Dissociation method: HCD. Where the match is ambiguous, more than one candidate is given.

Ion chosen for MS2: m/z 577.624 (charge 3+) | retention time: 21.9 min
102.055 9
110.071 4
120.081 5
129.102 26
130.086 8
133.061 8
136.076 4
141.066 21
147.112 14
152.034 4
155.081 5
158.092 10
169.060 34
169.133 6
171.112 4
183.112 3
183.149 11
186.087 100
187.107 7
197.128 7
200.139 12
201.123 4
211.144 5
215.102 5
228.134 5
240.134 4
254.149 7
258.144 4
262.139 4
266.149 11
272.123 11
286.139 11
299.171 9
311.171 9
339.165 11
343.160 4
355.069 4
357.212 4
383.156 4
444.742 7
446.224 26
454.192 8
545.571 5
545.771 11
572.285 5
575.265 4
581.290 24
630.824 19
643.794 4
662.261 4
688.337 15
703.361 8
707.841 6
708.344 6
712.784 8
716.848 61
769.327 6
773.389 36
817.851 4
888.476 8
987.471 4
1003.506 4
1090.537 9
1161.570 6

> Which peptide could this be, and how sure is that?
ANLGDVASDGKKEPSDK (99%)

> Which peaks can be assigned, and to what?
102.055 imm E | 129.102 y1-H2O+ | 130.086 y1-NH3+ | 147.112 y1+ | 158.092 a2+ | 169.060 b2-NH3+ | 171.112 int LG | 186.087 b2+ | 200.139 int NL-CO | 215.102 y4-NH3++ | 228.134 int NL | 240.134 int KE-H2O | 258.144 int KE | 262.139 y2+ | 272.123 int GDV | 286.139 int LGD | 299.171 b3+ | 339.165 b4-NH3+ | 343.160 int GDVA | 444.742 y8++ | 446.224 y4+ | 454.192 b5-NH3+ | 545.771 y10++ | 572.285 y11-H2O++ | 575.265 y5+ | 581.290 y11++ | 630.824 y12++ | 688.337 y13++ | 703.361 y6+ | 707.841 y14-H2O++ | 708.344 y14-H2O++ isotope | 716.848 y14++ | 773.389 y15++ | 888.476 y8+ | 1003.506 y9+ | 1090.537 y10+ | 1161.570 y11+